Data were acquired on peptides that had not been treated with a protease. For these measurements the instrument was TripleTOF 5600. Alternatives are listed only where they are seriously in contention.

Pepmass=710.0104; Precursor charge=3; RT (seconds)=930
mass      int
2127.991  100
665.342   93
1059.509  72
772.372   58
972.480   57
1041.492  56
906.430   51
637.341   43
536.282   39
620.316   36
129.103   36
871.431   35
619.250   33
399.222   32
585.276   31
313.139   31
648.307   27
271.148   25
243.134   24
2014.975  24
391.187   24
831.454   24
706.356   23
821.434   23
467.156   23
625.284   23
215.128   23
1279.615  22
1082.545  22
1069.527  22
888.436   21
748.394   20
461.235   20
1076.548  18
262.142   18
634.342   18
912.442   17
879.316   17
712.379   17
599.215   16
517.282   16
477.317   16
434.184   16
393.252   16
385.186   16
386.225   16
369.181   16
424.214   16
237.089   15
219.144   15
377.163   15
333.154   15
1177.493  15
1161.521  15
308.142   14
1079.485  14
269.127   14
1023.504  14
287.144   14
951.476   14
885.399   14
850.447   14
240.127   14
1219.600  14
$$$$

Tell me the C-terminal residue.
Phenylalanine (F)

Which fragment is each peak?
m/z 2127.991: precursor
m/z 665.342: b5
m/z 1059.509: y9
m/z 772.372: y6
m/z 972.480: y8
m/z 1041.492: y9-H2O
m/z 906.430: b8
m/z 637.341: a5
m/z 536.282: b4
m/z 620.316: b11-H2O++
m/z 871.431: y7
m/z 399.222: b3
m/z 313.139: y5++
m/z 648.307: b5-NH3
m/z 243.134: b2
m/z 2014.975: y17
m/z 821.434: b14-H2O++
m/z 625.284: y5
m/z 1279.615: y11
m/z 1069.527: b9
m/z 888.436: b8-H2O

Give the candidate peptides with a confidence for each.
IERHEPSGYSTVFRSTDF [almost certain]

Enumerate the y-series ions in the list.
y5, y6, y7, y8, y9, y11 and y17.

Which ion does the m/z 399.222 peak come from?
The annotation at m/z 399.222 is b3, which stands for the first 3 residues (IER), charge 1+.

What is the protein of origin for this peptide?
Sortilin-related receptor (SORL1, Q92673), residues 266 to 283.